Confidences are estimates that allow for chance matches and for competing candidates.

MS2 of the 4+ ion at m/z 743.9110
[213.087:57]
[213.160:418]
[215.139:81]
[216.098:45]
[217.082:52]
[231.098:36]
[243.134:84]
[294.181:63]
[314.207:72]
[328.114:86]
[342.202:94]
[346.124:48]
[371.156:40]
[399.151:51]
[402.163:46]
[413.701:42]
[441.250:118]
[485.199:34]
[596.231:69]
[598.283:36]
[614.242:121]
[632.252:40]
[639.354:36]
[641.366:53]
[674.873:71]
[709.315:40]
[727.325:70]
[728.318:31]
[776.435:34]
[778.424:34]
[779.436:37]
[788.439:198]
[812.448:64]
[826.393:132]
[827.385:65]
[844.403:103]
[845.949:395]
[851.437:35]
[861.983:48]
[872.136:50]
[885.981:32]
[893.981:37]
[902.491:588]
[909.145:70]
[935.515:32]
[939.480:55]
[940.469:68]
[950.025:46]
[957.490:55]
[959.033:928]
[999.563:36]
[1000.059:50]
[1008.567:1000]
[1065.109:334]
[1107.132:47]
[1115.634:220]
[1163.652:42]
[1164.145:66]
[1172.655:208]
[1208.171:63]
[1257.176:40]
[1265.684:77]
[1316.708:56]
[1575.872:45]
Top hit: VLETDANTLVLLDNLAIRETHSIFFK, confident, 99%
PTMs: none
Error: +4.4 ppm
Backbone bonds with an ion: 18 of 25
From protein: Dolichyl-diphosphooligosaccharide--protein glycosyltransferase 48 kDa subunit (Ost48, Q24319)
Taxon: Drosophila melanogaster
Measured neutral mass: 2971.615 Da
Ions assigned: {"294.181": "y2", "441.250": "y3", "641.366": "y5", "778.424": "y6", "639.354": "y10++", "674.873": "y11++", "1575.872": "y13", "788.439": "y13++", "845.949": "y14++", "902.491": "y15++", "959.033": "y16++", "1008.567": "y17++", "1065.109": "y18++", "1115.634": "y19++", "1172.655": "y20++", "1208.171": "y21++", "1265.684": "y22++", "213.160": "b2", "342.202": "b3", "844.403": "b8", "957.490": "b9", "779.436": "y13-H2O++", "893.981": "y15-NH3++", "950.025": "y16-H2O++", "999.563": "y17-H2O++", "1000.059": "y17-NH3++", "1163.652": "y20-H2O++", "1164.145": "y20-NH3++", "1257.176": "y22-NH3++", "826.393": "b8-H2O", "827.385": "b8-NH3", "939.480": "b9-H2O", "940.469": "b9-NH3", "314.207": "a3", "213.087": "internal-ET-H2O", "215.139": "internal-TL", "216.098": "internal-NT", "217.082": "internal-TD", "231.098": "internal-ET", "243.134": "internal-LE", "328.114": "internal-ETD-H2O", "346.124": "internal-ETD", "402.163": "internal-TDAN"}

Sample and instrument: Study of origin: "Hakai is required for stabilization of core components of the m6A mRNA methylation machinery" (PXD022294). Source species: Drosophila melanogaster. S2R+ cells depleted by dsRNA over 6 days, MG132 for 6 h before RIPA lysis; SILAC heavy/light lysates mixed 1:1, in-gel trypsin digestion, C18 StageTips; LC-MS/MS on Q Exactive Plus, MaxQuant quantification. Sample conditions: strain: S2R+; material: cells; genotype: control knockdown (lacZ dsRNA). Peptides were produced with trypsin as the protease. Instrument: Q Exactive Plus; fragmentation: HCD.